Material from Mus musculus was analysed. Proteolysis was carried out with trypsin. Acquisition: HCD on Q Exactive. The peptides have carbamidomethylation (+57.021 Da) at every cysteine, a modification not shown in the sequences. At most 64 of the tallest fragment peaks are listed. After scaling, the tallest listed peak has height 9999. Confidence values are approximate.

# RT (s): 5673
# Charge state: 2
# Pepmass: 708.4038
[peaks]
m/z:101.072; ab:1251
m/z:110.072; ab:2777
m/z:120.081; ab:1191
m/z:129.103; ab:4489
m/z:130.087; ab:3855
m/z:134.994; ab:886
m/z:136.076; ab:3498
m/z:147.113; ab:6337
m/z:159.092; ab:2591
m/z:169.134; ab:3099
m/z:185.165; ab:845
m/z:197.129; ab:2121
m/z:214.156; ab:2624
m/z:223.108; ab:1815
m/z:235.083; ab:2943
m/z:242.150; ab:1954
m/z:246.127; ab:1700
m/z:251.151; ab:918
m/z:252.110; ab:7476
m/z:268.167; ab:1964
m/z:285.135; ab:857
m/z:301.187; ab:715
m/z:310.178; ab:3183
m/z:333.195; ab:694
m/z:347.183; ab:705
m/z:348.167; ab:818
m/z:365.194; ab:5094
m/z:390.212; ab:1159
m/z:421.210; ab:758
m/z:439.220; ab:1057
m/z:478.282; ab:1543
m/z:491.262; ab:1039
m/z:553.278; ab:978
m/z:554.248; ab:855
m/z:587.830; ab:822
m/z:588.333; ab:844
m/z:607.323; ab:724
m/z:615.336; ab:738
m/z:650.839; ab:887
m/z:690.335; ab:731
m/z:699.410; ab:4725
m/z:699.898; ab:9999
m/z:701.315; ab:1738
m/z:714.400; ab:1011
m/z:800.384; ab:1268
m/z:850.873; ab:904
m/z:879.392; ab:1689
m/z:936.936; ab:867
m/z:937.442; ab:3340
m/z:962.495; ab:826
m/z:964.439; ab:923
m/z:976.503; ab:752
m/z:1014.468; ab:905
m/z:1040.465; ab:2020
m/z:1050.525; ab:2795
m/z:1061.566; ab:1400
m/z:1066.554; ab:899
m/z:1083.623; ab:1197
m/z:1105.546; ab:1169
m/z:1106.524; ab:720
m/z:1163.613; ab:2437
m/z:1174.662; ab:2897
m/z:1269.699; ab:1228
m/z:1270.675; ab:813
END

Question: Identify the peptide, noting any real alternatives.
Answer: QILVERSVTGWK - almost certain

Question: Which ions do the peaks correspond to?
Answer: 699.898 = p-NH3^2, 147.113 = y1, 699.410 = p-H2O^2, 129.103 = y1-H2O, 130.087 = y1-NH3, 1174.662 = y10, 214.156 = a2, 159.092 = imm W, 242.150 = b2, 1061.566 = y9, 101.072 = a1, 1269.699 = b11, 1083.623 = b10, 390.212 = y3, 491.262 = y4, 588.333 = y10^2 13C, 962.495 = y8, 587.830 = y10^2, 333.195 = y2

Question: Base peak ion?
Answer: Assignment for m/z 699.898: p-NH3^2, i.e. the whole peptide after loss of ammonia.

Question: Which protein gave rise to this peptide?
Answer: Carbamoyl-phosphate synthase [ammonia], mitochondrial (Cps1, Q8C196), residues 619 to 630.

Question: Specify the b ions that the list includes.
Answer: b2, b10 and b11.

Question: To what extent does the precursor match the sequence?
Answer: Against the calculated m/z of 708.4039, the error is -0.1 ppm.